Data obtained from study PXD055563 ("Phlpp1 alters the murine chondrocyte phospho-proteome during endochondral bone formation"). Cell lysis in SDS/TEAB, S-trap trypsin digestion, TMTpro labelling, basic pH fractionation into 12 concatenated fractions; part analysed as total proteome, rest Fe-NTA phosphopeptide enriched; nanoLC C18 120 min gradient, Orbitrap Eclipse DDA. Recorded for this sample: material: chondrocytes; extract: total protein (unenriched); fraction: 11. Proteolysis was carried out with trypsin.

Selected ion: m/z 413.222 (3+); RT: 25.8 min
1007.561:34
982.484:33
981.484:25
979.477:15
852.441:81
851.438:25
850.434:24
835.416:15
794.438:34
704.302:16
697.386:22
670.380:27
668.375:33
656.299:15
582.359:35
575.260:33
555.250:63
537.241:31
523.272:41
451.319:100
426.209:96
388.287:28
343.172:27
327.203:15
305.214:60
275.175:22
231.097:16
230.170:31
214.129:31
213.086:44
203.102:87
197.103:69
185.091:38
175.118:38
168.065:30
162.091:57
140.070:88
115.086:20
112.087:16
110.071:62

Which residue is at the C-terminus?
Lysine, written K.

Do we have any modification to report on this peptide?
Yes. To report: a TMTpro tag on K8.

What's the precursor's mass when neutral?
1236.644 Da [(m/z − 1.00728) × 3].

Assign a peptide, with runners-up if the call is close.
{"TEGRPDMK(tmtpro)": "98%"}

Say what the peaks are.
Imm-R-NH3 112.09, a2 203.10, b2-H2O 213.09, b2 231.10, intact tag 305.21, int EGR 343.17, b4-H2O 426.21, y1 451.32, y2 582.36, b6 656.30, y3 697.39, y4 794.44, y6 1007.56